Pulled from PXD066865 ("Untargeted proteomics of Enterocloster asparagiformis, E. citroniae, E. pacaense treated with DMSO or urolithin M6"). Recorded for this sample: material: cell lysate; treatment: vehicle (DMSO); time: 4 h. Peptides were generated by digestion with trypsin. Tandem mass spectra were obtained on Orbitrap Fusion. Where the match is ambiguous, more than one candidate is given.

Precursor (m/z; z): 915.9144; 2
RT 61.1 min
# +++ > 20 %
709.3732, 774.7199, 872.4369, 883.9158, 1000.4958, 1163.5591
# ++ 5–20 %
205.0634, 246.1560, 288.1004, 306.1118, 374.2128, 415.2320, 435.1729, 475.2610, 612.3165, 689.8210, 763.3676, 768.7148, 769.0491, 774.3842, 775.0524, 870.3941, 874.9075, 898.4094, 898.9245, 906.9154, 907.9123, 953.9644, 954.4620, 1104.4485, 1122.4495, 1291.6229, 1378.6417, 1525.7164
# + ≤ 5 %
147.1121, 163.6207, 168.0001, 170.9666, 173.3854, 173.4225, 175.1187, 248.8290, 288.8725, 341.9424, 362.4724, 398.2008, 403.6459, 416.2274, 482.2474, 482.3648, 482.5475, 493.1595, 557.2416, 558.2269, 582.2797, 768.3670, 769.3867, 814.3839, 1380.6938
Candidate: M(+15.99)GTFSQYQYPHTQAR
P(correct): 0.99
Mods: oxidation on M1
Calculated monoisotopic mass: 1829.8155 Da
Precursor mass error: -0.7 ppm
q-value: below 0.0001
Peak identities:
175.1187  y1
246.1560  y2
374.2128  y3
475.2610  y4
612.3165  y5
709.3732  y6
872.4369  y7
1000.4958  y8
1163.5591  y9
582.2797  y9(2+)
1291.6229  y10
1378.6417  y11
689.8210  y11(2+)
1525.7164  y12
763.3676  y12(2+)
205.0634  b2
306.1118  b3
1122.4495  b9
288.1004  b3-18
435.1729  b4-18
1104.4485  b9-18
883.9158  parent-64(2+)
906.9154  parent-18(2+)